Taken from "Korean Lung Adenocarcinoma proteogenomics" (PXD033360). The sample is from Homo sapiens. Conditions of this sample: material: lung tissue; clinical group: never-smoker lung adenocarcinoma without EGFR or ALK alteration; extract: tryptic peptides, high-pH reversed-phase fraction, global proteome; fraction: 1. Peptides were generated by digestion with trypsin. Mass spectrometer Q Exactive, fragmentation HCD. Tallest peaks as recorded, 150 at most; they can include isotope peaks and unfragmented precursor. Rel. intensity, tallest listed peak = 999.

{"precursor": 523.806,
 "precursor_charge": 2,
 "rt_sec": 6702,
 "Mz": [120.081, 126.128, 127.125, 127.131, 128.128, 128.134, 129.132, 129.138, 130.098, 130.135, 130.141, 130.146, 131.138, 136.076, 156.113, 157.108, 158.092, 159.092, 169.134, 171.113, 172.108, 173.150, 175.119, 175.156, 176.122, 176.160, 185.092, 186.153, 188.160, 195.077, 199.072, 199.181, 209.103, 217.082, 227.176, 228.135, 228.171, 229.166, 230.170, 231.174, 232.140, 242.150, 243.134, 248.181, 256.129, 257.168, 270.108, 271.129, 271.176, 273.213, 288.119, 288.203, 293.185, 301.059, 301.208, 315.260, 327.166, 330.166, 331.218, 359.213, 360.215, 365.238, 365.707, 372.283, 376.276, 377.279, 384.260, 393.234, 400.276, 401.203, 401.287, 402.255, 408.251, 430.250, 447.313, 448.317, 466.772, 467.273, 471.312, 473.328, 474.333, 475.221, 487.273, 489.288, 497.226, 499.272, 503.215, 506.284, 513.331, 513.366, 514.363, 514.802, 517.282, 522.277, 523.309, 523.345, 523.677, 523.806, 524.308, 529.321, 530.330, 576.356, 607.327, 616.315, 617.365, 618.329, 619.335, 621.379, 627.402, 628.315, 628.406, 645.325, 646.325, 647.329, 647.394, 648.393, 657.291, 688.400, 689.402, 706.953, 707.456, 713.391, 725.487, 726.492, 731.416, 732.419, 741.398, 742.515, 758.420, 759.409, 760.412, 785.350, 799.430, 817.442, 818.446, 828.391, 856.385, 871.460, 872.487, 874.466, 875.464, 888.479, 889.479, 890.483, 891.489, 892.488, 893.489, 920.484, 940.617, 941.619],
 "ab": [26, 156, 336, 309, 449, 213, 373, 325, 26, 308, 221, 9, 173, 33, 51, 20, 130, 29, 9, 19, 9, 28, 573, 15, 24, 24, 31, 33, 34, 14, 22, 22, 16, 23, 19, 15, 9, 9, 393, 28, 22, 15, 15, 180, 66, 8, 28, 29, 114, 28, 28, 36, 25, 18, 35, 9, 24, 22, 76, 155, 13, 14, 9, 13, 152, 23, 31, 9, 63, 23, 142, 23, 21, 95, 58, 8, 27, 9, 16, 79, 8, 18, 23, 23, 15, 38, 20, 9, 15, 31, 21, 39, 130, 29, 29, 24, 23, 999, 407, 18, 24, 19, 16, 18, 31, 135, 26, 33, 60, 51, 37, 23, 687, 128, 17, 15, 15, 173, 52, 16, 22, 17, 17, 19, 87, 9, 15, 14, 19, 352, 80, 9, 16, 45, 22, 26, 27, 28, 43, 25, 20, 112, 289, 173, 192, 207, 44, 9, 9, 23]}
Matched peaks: y1 175.12; y2 288.20; y3 401.29; y4 530.33; y5 617.37; y6 688.40; b1 359.21; b2 430.25; b3 517.28; b4 646.33; b5 759.41; b6 872.49; y1-18 157.11; y1-17 158.09; y2-17 271.18; y3-17 384.26; b3-18 499.27; b4-18 628.32; b5-18 741.40; a1 331.22; a2 402.26; a3 489.29; a4 618.33; a5 731.42; prec-18^2 514.80; prec^2 523.81; int(SE-18) 199.07; int(LL-28) 199.18; int(SE) 217.08; int(LL) 227.18; int(EL) 243.13; int(ASE-18) 270.11; int(ASE) 288.12; int(SEL) 330.17; int(ASEL) 401.20; cleaved tag 230.17; reporter 126.13; reporter 127.13; reporter 127.13; reporter 128.13; reporter 128.13; reporter 129.13; reporter 129.14; reporter 130.14; reporter 130.14; reporter 130.15; reporter 131.14; y1+i 176.12; cleaved tag+i 231.17; b1+i 360.22; prec^2+i 524.31; a4+i 619.34; b4+i 647.33; y6+i 689.40; a5+i 732.42; b5+i 760.41
Proposed sequence: [TMT6plex]-EASELLR (prob. 99%)
Calculated monoisotopic mass: 1045.5971 Da
Backbone bonds with an ion: 6 of 6
Measured neutral mass: 1045.597 Da